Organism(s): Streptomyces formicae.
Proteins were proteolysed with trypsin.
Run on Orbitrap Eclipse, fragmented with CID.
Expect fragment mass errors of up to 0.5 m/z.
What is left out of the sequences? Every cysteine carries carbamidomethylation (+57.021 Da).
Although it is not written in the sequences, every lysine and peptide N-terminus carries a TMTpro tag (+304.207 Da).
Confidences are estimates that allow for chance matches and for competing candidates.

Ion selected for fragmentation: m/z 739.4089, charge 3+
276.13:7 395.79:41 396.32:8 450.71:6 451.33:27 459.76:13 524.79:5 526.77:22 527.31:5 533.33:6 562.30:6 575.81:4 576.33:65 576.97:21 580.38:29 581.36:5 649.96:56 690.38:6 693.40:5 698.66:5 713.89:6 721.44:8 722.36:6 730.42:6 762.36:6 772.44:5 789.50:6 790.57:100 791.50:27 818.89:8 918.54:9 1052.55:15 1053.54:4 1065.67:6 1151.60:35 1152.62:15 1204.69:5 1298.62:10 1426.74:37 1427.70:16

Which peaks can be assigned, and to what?
y4	790.57
b7^2+	576.33
b8^2+	649.96
y4^2+	395.79
b9	1426.74
b7	1151.60
y2	580.38
y4 isotope	791.50
y1	451.33
b6^2+	526.77
b9 isotope	1427.70
b6	1052.55
b7 isotope	1152.62
y5^2+	459.76
b8	1298.62
y5	918.54
b11^2+	818.89
y6	1065.67
b10^2+	762.36
y2-18	562.30
b9^2+	713.89
y2 isotope	581.36
y3	693.40
y4-18	772.44
b6 isotope	1053.54

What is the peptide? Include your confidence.
FVEQEDVFQPIEK
P(correct): 99%

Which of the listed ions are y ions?
y1, y2, y3, y4, y5 and y6.

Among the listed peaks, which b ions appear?
b6, b7, b8, b9, b10 and b11.